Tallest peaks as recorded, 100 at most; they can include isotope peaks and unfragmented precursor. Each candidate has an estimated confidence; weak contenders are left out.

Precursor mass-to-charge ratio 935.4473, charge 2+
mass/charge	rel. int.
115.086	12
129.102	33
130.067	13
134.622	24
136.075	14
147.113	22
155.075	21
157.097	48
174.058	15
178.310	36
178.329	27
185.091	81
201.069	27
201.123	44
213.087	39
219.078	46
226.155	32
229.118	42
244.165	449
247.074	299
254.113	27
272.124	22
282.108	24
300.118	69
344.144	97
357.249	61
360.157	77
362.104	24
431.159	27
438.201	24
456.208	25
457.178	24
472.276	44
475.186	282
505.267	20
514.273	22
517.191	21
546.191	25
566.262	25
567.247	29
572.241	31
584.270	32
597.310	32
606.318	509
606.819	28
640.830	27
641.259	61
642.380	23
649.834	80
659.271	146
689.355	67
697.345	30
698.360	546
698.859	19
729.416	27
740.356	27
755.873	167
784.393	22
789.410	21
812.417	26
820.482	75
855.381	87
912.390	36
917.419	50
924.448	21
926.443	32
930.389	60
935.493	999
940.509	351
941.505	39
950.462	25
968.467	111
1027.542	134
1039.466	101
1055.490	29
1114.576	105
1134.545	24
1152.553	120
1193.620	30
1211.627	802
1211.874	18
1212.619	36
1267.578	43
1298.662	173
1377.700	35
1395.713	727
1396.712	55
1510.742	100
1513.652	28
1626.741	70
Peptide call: MDIDPSPSSPNSGIDIPK
Reliability: 0.99
Mods: none; Molecular formula: C79H128N20O30S; Calculated monoisotopic mass: 1868.8826 Da; Backbone bonds with an ion: 14 of 17; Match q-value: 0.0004; Stretches of unproven order: M1-D2, P10-N11, G13-I14
Marked peaks:
y1-H2O+ 129.102
y1+ 147.113
internal PS-CO 157.097
internal PS 185.091
internal DI-CO 201.123
internal DP 213.087
a2+ 219.078
y2-H2O+ 226.155
internal DI 229.118
y2+ 244.165
b2+ 247.074
internal SPS-H2O 254.113
internal SPS 272.124
internal DPS-H2O 282.108
internal DPS 300.118
internal DID 344.144
y3+ 357.249
b3+ 360.157
internal PSPSS 456.208
b4-H2O+ 457.178
y4+ 472.276
b4+ 475.186
y10-H2O++ 505.267
y10++ 514.273
b5+ 572.241
internal PNSGID 584.270
y12-H2O++ 597.310
y12++ 606.318
y12++ M+1 606.819
y13-H2O++ 640.830
b6-H2O+ 641.259
y6+ 642.380
y13++ 649.834
b6+ 659.271
y14-H2O++ 689.355
y14++ 698.360
y14++ M+1 698.859
y7+ 729.416
y15++ 755.873
y16++ 812.417
prec-H2O++ 926.443
b9+ 930.389
y9+ 940.509
y9+ M+1 941.505
y10+ 1027.542
y11+ 1114.576
y12-H2O+ 1193.620
y12+ 1211.627
y12+ M+1 1212.619
y13+ 1298.662
y14-H2O+ 1377.700
y14+ 1395.713
y14+ M+1 1396.712
y15+ 1510.742
b15+ 1513.652
b16+ 1626.741

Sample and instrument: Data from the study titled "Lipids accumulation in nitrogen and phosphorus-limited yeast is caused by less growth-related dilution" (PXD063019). Species listed for the study: Yarrowia lipolytica and Rhodotorula toruloides. Cryomilled cells lysed in SDS, reduced, NEM-alkylated, methanol-chloroform precipitated, UPS2 spiked, LysC/trypsin digested, medium-pH reverse-phase fractionated into 24 fractions; label-free DDA on nLC-1200 with Orbitrap Fusion Lumos, 90-min gradient. Sample conditions: strain: IFO0880; material: cells; method: label-free data-dependent acquisition, Orbitrap Fusion Lumos. The digesting enzyme was trypsin. Which fragmentation method? HCD.